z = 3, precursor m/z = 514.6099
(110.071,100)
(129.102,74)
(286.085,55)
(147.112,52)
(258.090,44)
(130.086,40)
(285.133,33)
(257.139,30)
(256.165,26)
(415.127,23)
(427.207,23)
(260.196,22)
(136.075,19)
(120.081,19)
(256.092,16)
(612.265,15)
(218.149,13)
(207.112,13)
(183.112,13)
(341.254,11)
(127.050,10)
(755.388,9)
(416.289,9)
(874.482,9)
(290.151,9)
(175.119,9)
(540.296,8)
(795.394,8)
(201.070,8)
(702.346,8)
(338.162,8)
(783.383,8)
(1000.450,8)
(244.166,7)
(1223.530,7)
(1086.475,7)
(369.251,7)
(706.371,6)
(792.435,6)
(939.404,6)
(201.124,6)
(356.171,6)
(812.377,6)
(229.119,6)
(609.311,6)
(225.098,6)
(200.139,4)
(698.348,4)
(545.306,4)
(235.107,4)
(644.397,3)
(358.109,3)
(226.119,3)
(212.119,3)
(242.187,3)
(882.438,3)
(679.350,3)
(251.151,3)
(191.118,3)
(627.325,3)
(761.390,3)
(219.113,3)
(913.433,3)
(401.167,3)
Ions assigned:
- 147.112: y(1)+ +K
- 260.196: y(2)+ +L
- 416.289: y(4)+ +GV
- 644.397: y(6)+ +LN[+0.9840]
- 874.482: y(8)+ +TE
- 698.348: b(13)++
- 129.102: y(1)-H2O+
- 130.086: y(1)-NH3+
- 242.187: y(2)-H2O+
- 341.254: y(3)-H2O+
- 401.167: b(4)-NH3+
- 257.139: b(5)-H2O++
- 110.071: imm(H)
Proposed peptides:
#1 KSSDIHTELN[+0.9840]GVLK, probability 65%
#2 another sequence or form, probability 35%
Neutral mass: 1540.808 Da

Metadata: The sample was obtained from Saccharomyces cerevisiae. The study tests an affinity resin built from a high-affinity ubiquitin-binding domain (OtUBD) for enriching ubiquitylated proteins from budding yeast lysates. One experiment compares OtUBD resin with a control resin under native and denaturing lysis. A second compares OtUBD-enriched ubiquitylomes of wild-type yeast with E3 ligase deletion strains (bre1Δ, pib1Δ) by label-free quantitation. Experimental condition: material: whole cell lysate, affinity pulldown eluate; medium: YPD; time: mid-exponential phase. Proteolysis: trypsin. Tandem mass spectra were obtained on Q Exactive.